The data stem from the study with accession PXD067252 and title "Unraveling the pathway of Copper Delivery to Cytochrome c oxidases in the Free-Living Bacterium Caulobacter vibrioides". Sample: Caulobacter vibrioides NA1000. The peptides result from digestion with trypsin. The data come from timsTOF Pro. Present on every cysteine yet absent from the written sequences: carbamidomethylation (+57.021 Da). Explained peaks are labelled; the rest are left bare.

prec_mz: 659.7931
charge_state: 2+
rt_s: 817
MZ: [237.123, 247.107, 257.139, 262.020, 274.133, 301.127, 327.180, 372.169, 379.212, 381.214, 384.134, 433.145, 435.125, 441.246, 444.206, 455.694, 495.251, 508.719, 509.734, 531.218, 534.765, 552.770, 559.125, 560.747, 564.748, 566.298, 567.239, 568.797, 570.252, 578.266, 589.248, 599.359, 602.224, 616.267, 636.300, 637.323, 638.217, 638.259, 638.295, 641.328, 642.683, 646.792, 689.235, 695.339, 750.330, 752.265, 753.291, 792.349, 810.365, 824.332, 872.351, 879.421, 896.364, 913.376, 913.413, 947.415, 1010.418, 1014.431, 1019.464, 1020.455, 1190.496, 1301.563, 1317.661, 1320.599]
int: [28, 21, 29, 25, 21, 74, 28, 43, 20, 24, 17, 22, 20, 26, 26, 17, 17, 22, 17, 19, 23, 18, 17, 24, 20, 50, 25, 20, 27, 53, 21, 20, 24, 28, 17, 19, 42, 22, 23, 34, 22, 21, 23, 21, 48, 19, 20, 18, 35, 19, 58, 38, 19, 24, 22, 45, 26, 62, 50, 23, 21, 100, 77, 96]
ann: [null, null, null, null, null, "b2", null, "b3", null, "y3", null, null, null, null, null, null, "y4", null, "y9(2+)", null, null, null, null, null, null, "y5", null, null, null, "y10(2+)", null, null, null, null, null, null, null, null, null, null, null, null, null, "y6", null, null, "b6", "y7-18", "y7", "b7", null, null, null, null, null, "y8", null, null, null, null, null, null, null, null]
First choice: YHAHDEANAYK
How sure: 0.99
Other contenders: -
PTMs: none | Elemental formula: C58H79N17O19 | Calculated mass: 1317.5738 Da | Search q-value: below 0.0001 | Organism: Caulobacter vibrioides | Neutral mass: 1317.572 Da | Residues the ladder does not order: A9-K11